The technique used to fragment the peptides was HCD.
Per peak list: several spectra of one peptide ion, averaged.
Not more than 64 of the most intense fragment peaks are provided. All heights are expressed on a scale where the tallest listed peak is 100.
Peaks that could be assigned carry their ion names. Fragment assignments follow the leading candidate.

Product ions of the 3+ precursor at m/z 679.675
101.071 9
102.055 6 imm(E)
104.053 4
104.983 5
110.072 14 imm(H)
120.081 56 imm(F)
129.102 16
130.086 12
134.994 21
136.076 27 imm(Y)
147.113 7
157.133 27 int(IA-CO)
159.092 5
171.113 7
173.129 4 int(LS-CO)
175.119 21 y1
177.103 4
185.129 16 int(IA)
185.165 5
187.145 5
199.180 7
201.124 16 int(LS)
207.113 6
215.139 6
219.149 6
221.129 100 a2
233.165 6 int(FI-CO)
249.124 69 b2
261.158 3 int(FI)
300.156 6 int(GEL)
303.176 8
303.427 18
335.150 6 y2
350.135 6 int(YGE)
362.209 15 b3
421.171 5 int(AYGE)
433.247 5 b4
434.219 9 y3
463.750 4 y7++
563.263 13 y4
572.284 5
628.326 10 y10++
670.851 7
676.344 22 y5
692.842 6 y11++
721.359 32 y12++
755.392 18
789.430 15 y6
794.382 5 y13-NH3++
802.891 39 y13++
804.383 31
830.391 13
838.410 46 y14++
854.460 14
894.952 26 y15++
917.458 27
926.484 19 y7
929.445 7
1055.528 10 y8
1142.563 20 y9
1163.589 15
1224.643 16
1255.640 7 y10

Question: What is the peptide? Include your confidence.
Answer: {"TFIAYGELSEHILEVC(cam)R": "very high, 99%"}

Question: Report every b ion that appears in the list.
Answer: b2, b3 and b4.

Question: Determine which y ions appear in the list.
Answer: y1, y2, y3, y4, y5, y6, y7, y8, y9, y10, y11, y12, y13, y14 and y15.